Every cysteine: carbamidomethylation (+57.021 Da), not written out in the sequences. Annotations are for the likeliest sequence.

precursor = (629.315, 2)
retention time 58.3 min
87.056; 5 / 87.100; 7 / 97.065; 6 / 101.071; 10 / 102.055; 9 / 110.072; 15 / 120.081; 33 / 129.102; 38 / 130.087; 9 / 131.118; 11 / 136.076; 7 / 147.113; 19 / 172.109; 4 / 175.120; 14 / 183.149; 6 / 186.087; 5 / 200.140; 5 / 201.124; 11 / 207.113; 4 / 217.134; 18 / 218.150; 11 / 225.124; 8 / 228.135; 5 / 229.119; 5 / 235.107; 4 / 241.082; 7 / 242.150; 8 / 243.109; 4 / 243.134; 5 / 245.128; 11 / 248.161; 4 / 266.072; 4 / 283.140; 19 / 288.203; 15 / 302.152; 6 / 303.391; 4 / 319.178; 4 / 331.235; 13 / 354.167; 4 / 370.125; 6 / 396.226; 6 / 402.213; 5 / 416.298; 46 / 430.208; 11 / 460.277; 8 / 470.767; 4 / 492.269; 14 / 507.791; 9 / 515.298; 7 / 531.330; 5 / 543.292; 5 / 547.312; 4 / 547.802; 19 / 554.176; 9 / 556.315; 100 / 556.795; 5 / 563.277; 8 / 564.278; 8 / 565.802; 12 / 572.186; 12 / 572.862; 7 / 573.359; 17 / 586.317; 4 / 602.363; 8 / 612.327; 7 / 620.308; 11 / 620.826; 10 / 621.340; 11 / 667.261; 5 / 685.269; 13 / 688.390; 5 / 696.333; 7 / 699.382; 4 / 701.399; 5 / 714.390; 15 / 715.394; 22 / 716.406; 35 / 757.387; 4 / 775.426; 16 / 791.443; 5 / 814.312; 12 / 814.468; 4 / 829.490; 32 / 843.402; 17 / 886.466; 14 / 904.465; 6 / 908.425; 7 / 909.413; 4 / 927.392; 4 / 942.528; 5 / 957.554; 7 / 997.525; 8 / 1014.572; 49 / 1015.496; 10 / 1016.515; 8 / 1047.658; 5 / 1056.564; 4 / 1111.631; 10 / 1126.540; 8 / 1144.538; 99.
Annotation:
147.113	y1+
218.150	y2+
331.235	y3+
460.277	y4+
573.359	y5+
688.390	y6+
775.426	y7+
904.465	y8+
1144.538	y10+
225.124	b2+
354.167	b3+
685.269	b6+
927.392	b8+
129.102	y1-H2O+
130.087	y1-NH3+
200.140	y2-H2O+
201.124	y2-NH3+
1015.496	y9-H2O+
207.113	b2-H2O+
667.261	b6-H2O+
620.308	parent-H2O++
370.125	int(Q[-17.0265]EE)
102.055	imm. E
Top hit: LQ[-17.0265]EESDLELAK (confidence 70%)

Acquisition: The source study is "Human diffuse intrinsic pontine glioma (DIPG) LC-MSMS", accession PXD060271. The sample analysed here came from Homo sapiens. Conditions of this sample: material: cells; extract: anti-Flag immunoprecipitation. Proteolysis was carried out with trypsin. Mass spectrometer: Q Exactive HF. Fragmentation method: HCD.